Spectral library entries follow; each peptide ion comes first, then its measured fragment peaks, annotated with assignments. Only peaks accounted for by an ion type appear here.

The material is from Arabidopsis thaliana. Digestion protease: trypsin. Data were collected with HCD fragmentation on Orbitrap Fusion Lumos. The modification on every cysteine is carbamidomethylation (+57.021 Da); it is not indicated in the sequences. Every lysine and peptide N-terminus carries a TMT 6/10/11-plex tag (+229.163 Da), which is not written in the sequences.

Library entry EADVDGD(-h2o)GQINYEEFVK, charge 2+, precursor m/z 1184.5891
136.075; 407 <Y immonium>
230.170; 7459 <cleaved tag>
331.218; 2051 <a1>
359.213; 3931 <b1>
376.276; 8000 <y1>
402.256; 700 <a2>
430.250; 2003 <b2>
475.344; 3634 <y2>
545.277; 10000 <b3>
622.413; 3624 <y3>
644.345; 1974 <b4>
733.442; 448 <y4-H2O>
751.455; 3665 <y4>
759.372; 3512 <b5>
816.401; 398 <b6>
862.486; 498 <y5-H2O>
880.496; 2526 <y5>
913.409; 5878 <b7>
970.426; 788 <b8>
1043.559; 2144 <y6>
1070.493; 1796 <a9>
1080.469; 435 <b9-H2O>
1098.488; 6598 <b9>
1140.573; 907 <y7-NH3>
1157.600; 3201 <y7>
1175.579; 2067 <parent-H2O++>
1194.551; 425 <b10-NH3>
1211.571; 3022 <b10>
1270.684; 1132 <y8>
1325.612; 2909 <b11>
1398.737; 437 <y9>
1455.761; 1989 <y10>
1460.688; 422 <a12>
1488.675; 827 <b12>
1609.798; 1213 <y12>
1617.720; 1185 <b13>
1724.831; 614 <y13>
1746.763; 1067 <b14>
1823.888; 791 <y14>
1893.814; 403 <b15>
1992.888; 500 <b16>
ID confidence: 0.90